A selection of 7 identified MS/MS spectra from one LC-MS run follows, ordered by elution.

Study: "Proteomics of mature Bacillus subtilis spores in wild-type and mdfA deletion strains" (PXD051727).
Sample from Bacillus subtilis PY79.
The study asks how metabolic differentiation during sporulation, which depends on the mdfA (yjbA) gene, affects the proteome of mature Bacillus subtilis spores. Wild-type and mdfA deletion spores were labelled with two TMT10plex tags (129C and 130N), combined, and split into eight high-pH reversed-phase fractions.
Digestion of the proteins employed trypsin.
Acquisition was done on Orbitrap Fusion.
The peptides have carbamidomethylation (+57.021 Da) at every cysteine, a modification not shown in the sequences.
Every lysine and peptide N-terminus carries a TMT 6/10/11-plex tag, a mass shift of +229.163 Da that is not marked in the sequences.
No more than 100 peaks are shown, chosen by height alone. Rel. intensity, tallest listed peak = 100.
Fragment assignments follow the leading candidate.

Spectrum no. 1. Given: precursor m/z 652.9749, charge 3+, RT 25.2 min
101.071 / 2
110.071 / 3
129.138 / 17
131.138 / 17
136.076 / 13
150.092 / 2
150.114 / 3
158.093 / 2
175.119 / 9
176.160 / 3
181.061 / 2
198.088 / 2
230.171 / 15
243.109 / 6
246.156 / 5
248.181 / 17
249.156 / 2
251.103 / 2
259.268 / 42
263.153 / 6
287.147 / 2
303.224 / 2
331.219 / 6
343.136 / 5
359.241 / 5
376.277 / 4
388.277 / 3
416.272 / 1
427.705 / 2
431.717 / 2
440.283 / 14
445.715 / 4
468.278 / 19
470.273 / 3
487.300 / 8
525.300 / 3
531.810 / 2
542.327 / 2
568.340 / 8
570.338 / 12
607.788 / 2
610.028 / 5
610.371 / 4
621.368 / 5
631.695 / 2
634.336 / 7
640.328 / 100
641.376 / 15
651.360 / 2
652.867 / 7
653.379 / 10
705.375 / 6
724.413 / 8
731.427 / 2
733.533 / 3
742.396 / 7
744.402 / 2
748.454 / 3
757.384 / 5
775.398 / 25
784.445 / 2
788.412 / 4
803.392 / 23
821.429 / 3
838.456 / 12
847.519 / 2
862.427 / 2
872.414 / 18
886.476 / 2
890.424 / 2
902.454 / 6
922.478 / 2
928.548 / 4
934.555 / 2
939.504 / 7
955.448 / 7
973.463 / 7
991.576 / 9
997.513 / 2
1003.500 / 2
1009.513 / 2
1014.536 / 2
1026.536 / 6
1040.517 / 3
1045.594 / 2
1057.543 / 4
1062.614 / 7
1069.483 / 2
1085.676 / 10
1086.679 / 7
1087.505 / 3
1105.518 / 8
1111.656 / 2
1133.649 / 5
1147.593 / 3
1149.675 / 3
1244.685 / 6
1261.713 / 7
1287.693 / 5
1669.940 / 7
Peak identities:
ion	m/z
immonium Q	101.071
immonium H	110.071
reporter	129.138
reporter	131.138
immonium Y	136.076
y1-NH3	158.093
y1	175.119
whole tag	230.171
y2	246.156
int YS	251.103
b3++	263.153
a1	303.224
b1	331.219
y3	359.241
a2	440.283
b6++	445.715
b2	468.278
y4-NH3	470.273
y4	487.300
b3	525.300
y5-CH4SO	570.338
y5	634.336
b4	640.328
y6-CH4SO	641.376
y6	705.375
a5	775.398
y7-CH4SO	788.412
b5	803.392
a6	862.427
b6-H2O	872.414
b6	890.424
y8-CH4SO	902.454
b7-H2O	973.463
y9-CH4SO	1003.500
b8-H2O	1087.505
b8	1105.518
ID: THGDYSTNM[Oxidation]AM[Oxidation]QLAR, probability 99%

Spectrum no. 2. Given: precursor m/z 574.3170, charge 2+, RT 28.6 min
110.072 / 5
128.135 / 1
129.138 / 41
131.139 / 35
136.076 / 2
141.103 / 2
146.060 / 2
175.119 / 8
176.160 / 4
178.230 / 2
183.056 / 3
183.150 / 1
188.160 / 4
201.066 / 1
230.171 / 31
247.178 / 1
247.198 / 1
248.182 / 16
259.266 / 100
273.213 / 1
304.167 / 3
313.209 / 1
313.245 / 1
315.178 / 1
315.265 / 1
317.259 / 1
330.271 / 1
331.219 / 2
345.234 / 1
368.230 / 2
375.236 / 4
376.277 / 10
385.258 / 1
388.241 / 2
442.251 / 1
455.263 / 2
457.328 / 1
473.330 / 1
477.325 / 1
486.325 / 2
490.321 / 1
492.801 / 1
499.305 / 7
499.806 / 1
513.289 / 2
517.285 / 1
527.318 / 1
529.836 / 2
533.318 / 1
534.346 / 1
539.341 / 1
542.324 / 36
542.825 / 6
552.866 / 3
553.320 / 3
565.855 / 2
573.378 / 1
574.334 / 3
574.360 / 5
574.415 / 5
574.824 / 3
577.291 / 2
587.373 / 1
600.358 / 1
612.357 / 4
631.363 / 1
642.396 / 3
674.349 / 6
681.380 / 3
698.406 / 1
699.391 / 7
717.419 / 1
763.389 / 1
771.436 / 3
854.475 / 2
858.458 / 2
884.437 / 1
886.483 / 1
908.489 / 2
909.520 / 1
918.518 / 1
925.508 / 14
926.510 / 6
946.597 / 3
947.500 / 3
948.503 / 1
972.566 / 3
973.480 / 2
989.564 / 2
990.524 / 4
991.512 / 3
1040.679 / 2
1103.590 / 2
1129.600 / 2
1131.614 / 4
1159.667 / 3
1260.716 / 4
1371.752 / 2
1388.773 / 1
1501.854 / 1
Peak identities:
ion	m/z
reporter	128.135
reporter	129.138
reporter	131.139
y1	175.119
whole tag	230.171
y3-NH3	368.230
y3	385.258
b2-CH4SO	442.251
y4-NH3	455.263
b3-CH4SO	513.289
p-CH4SO++	542.324
p-CH4SO++ 13C	542.825
b3	577.291
b4-CH4SO	612.357
y6	642.396
b5-CH4SO	699.391
b5	763.389
y7	771.436
ID: M[Oxidation]EAVSPIR, probability 90%

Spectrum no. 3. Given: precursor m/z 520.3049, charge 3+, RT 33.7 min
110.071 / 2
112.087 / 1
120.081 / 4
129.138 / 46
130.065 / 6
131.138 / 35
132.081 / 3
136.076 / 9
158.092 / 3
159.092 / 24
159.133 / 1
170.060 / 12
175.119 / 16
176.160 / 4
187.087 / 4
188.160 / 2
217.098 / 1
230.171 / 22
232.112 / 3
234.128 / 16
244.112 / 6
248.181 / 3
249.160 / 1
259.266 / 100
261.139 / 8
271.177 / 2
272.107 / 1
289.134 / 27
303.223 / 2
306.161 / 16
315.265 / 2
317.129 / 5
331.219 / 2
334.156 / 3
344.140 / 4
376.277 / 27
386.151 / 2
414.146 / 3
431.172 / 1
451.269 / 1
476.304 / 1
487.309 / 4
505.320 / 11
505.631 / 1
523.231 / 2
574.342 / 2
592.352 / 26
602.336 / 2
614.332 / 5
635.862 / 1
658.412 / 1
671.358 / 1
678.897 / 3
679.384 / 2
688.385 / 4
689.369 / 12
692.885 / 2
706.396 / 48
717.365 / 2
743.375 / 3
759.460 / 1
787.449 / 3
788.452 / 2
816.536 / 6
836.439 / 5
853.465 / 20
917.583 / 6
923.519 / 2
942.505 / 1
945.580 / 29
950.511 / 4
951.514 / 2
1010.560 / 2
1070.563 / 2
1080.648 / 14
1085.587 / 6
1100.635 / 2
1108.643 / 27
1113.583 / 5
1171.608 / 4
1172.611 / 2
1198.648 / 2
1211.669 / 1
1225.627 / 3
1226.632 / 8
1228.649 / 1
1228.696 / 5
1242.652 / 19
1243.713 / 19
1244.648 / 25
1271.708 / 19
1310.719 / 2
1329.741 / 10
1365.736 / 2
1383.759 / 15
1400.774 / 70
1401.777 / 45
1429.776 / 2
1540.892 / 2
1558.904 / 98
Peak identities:
ion	m/z
immonium R-NH3	112.087
reporter	129.138
reporter	131.138
immonium Y	136.076
y1-NH3	158.092
y1	175.119
whole tag	230.171
y2-NH3	271.177
a1	303.223
b1	331.219
y3	451.269
y4	614.332
y5	743.375
b3	816.536
a4	917.583
b4	945.580
a5	1080.648
y6	1100.635
b5	1108.643
y7-NH3	1211.669
y7	1228.696
a6	1243.713
b6	1271.708
p	1558.904
ID: TQKEYYLR, probability 90%

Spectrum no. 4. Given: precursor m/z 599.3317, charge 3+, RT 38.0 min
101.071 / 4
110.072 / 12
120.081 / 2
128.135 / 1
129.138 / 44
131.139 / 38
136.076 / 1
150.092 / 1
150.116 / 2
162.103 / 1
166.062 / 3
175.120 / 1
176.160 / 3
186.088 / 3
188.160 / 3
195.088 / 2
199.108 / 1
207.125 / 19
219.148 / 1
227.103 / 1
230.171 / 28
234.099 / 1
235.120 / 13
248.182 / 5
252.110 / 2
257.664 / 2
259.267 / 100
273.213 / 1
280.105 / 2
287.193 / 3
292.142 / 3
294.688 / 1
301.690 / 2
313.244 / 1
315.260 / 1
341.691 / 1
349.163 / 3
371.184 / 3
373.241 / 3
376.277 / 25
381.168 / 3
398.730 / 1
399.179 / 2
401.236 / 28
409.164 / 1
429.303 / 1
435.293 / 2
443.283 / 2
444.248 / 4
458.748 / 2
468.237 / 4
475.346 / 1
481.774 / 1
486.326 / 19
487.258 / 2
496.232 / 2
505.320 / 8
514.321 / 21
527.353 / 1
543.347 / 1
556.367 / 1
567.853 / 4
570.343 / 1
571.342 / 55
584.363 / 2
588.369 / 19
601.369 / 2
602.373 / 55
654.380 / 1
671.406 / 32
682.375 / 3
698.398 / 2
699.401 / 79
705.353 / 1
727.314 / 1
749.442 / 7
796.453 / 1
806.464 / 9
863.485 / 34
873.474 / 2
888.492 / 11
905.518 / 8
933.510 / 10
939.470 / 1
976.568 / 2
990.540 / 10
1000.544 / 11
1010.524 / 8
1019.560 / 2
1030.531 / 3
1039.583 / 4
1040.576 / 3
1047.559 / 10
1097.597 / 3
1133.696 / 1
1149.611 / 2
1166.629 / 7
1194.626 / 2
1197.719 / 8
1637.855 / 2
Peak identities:
ion	m/z
immonium Q	101.071
immonium H	110.072
immonium F	120.081
reporter	128.135
reporter	129.138
reporter	131.139
int GQ	186.088
int HG	195.088
int PE-CO	199.108
int PH-CO	207.125
int PE	227.103
whole tag	230.171
int PH	235.120
int HGG	252.110
b1	287.193
int PHG	292.142
y3++	301.690
int PHGG	349.163
a2	373.241
y1	376.277
int HGGF	399.179
b2	401.236
b7-NH3++	458.748
a3	486.326
b8-NH3++	487.258
int PHGGF	496.232
y2	505.320
b3	514.321
a4	543.347
b4	571.342
y3-H2O	584.363
y3	602.373
a5	671.406
b5-NH3	682.375
b5	699.401
y4	749.442
b6	796.453
y5	806.464
y6	863.485
a7	905.518
b7	933.510
b8	990.540
y7	1000.544
a9	1019.560
b9-NH3	1030.531
b9	1047.559
y8	1097.597
a10	1166.629
b10	1194.626
ID: GNIGQPHGGFPEK, probability 99%

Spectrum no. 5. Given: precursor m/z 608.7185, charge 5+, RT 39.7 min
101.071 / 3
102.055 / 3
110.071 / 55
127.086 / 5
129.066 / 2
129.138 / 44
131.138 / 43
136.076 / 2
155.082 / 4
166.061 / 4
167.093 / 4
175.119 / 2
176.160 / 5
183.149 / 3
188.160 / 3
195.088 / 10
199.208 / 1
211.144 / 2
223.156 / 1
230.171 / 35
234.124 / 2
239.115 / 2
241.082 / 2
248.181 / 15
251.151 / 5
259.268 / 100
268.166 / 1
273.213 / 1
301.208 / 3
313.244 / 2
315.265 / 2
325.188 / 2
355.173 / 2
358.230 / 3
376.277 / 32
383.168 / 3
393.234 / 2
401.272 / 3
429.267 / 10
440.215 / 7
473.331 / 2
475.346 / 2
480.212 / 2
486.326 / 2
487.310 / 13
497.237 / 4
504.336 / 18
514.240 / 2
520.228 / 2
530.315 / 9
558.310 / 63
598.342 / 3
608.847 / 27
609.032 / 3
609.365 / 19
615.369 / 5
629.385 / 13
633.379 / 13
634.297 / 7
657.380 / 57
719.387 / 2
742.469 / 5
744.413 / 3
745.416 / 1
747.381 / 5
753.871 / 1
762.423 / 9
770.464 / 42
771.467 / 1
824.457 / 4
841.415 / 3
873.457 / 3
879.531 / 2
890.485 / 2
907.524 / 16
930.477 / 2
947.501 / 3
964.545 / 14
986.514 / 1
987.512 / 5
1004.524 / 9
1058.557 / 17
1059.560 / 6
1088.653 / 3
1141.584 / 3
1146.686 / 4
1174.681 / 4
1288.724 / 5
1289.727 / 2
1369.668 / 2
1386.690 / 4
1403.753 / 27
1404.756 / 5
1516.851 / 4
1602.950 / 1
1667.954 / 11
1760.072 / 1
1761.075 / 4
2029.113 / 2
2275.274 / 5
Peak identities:
ion	m/z
immonium Q	101.071
immonium E	102.055
immonium H	110.071
int GP-CO	127.086
int GA	129.066
reporter	129.138
reporter	131.138
int GP	155.082
int HG-CO	167.093
int PL-CO	183.149
int HG	195.088
int PL	211.144
int IH-CO	223.156
whole tag	230.171
int HT	239.115
int IH	251.151
int GPL	268.166
a1	273.213
b1	301.208
int PLN	325.188
b2	358.230
y1	376.277
int HTSG	383.168
a3	401.272
b3	429.267
int PLND	440.215
y2-H2O	486.326
y2-NH3	487.310
y2	504.336
a4	530.315
b4	558.310
y3-H2O	615.369
a5	629.385
y3	633.379
b5	657.380
a6	742.469
y4-H2O	744.413
y4-H2O 13C	745.416
y4	762.423
b6	770.464
b6 13C	771.467
y5-NH3	873.457
a7	879.531
y5	890.485
b7	907.524
y6-NH3	930.477
y6	947.501
b8	964.545
y7-H2O	986.514
y7	1004.524
y8	1141.584
a10	1146.686
b10	1174.681
b11	1288.724
b11 13C	1289.727
y11-NH3	1369.668
y11	1386.690
b12	1403.753
b12 13C	1404.756
ID: AGAEVIHGPLNDIHTSGHGGQEEQK, probability 99%

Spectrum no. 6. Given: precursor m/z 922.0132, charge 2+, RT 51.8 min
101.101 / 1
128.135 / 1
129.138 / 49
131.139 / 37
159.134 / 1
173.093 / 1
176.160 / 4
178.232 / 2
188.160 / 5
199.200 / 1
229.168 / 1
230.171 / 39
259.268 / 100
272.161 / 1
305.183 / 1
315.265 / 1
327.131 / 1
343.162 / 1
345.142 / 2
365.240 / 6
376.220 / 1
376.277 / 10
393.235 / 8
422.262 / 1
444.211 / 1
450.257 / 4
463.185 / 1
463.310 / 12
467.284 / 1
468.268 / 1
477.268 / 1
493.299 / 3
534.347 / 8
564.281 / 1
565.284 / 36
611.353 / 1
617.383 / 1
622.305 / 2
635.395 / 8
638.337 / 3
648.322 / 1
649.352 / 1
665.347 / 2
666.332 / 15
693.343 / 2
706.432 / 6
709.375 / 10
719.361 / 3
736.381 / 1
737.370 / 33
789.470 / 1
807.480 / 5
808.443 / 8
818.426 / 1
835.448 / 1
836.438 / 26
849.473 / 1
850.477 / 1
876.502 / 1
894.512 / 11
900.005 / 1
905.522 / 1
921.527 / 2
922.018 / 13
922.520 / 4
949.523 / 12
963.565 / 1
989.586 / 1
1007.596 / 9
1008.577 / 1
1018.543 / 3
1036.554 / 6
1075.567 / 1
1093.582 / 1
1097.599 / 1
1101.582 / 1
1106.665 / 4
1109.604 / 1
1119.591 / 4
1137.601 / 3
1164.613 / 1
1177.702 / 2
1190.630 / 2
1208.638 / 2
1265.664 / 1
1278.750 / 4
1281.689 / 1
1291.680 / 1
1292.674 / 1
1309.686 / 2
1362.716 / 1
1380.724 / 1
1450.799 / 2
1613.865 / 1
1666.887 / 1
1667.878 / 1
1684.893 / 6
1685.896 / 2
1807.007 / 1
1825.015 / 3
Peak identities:
ion	m/z
reporter	128.135
reporter	129.138
reporter	131.139
int TA	173.093
whole tag	230.171
int TAV	272.161
int GDTA	345.142
a1	365.240
y1	376.277
b1	393.235
a2	422.262
b2	450.257
y2	463.310
y3	534.347
b3	565.284
y4-H2O	617.383
y4	635.395
a4	638.337
b4-H2O	648.322
b4	666.332
y5	706.432
a5	709.375
b5-H2O	719.361
b5	737.370
y6-H2O	789.470
y6	807.480
a6	808.443
b6-H2O	818.426
b6	836.438
y7-H2O	876.502
y7	894.512
a7	921.527
p++	922.018
p++ 13C	922.520
b7	949.523
y8-H2O	989.586
y8	1007.596
b8-H2O	1018.543
b8	1036.554
y9	1106.665
a9	1109.604
b9-H2O	1119.591
b9	1137.601
y10	1177.702
b10-H2O	1190.630
b10	1208.638
y11	1278.750
a11	1281.689
b11-H2O	1291.680
b11-H2O 13C	1292.674
b11	1309.686
b12-H2O	1362.716
b12	1380.724
y13	1450.799
ID: YGDTAVLSTATASK, probability 99%

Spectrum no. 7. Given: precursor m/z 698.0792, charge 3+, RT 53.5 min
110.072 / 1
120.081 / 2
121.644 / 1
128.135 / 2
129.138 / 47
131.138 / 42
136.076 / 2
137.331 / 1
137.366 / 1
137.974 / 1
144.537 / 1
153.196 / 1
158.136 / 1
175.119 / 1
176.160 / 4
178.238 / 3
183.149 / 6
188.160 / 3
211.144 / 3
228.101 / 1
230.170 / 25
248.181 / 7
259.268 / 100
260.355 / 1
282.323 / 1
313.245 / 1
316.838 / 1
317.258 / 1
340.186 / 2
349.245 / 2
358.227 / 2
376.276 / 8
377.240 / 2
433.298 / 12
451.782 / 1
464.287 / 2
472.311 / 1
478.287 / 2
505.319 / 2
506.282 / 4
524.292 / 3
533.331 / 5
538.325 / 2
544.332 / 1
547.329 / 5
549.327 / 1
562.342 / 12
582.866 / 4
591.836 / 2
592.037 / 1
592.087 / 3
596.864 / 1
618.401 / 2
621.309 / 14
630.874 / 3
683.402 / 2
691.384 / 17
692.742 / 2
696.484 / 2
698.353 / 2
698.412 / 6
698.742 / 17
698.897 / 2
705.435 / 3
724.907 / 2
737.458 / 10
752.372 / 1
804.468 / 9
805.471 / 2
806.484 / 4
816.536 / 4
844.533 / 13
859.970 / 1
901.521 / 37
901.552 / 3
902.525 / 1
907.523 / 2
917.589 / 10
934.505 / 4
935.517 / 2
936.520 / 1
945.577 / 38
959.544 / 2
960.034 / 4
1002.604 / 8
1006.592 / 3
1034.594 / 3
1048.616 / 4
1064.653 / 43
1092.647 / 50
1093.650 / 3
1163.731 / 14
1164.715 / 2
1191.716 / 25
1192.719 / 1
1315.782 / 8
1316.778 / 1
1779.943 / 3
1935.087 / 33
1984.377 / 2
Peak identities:
ion	m/z
immonium F	120.081
reporter	128.135
reporter	129.138
reporter	131.138
whole tag	230.170
int PLE	340.186
b2-H2O++	349.245
b1	358.227
y1	376.276
y2	433.298
b4-H2O++	464.287
y3-H2O	544.332
y3	562.342
y4	691.384
y5	804.468
y5 13C	805.471
a3	816.536
b3	844.533
y6	901.521
y6 13C	902.525
a4	917.589
b4	945.577
a5	1064.653
b5	1092.647
b5 13C	1093.650
b6	1191.716
b6 13C	1192.719
ID: QKETFVPLEEGK, probability 99%